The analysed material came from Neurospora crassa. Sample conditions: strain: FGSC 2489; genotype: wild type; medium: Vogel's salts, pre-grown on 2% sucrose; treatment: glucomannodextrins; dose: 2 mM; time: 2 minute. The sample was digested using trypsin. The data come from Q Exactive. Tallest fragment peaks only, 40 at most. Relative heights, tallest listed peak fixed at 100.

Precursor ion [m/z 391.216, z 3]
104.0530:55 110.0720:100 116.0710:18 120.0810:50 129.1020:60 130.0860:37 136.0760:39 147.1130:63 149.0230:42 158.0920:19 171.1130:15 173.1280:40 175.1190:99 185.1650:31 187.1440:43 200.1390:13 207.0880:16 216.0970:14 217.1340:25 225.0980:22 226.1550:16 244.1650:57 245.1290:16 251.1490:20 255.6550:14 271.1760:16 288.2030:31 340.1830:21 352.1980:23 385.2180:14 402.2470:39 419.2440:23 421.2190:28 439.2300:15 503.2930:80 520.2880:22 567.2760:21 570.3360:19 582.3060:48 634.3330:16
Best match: TLHSVMTNIR (prob. 90%)
PTMs: none; Matched intensity: 50%; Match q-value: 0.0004; Source protein: Chitin synthase 1 (chs-1, P29070); Protein's organism: Neurospora crassa; Precursor neutral mass: 1170.626 Da
Peak assignments:
104.0530 55 M immonium
110.0720 100 H immonium
116.0710 18 none
120.0810 50 none
129.1020 60 none
130.0860 37 none
136.0760 39 none
147.1130 63 none
149.0230 42 none
158.0920 19 y1-17
171.1130 15 none
173.1280 40 none
175.1190 99 y1
185.1650 31 none
187.1440 43 a2
200.1390 13 none
207.0880 16 HS-18 internal
216.0970 14 TN internal
217.1340 25 none
225.0980 22 HS internal
226.1550 16 none
244.1650 57 none
245.1290 16 none
251.1490 20 LH internal
255.6550 14 none
271.1760 16 y2-17
288.2030 31 y2
340.1830 21 none
352.1980 23 b3
385.2180 14 y3-17
402.2470 39 y3
419.2440 23 none
421.2190 28 b4-18
439.2300 15 b4
503.2930 80 y4
520.2880 22 b5-18
567.2760 21 none
570.3360 19 none
582.3060 48 none
634.3330 16 y5